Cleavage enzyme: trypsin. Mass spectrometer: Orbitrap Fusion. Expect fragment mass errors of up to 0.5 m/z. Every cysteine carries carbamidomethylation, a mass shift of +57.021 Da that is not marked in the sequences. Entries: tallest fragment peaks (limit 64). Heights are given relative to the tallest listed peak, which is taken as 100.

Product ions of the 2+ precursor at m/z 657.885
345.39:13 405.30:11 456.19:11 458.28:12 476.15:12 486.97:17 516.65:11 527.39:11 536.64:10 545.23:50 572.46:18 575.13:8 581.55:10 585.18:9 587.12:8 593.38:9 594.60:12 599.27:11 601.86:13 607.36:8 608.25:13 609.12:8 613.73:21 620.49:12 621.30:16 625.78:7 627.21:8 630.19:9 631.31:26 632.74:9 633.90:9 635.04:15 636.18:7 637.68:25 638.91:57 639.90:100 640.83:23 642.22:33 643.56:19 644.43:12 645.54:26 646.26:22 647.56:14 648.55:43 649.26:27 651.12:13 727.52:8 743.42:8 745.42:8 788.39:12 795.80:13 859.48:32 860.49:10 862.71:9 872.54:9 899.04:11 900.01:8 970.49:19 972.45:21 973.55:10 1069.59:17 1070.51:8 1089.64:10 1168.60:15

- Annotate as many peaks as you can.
  * 345.39 = y3
* 456.19 = b5
* 458.28 = y4
* 486.97 = y10^2
* 527.39 = b6
* 572.46 = y6
* 607.36 = y13^2
* 648.55 = parent-H2O^2
* 743.42 = b8
* 788.39 = y8
* 859.48 = y9
* 860.49 = y9 13C
* 970.49 = b11
* 972.45 = y10
* 973.55 = y10 13C
* 1069.59 = b12
* 1070.51 = b12 13C
* 1168.60 = b13

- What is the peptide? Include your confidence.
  {"TAAVLAESGGIVVK": "99%"}

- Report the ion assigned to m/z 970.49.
  The annotation at m/z 970.49 is b11, which stands for the first 11 residues (TAAVLAESGGI), charge 1+.

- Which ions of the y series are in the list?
  y3, y4, y6, y8, y9, y10 and y13.

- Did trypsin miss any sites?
  No, none.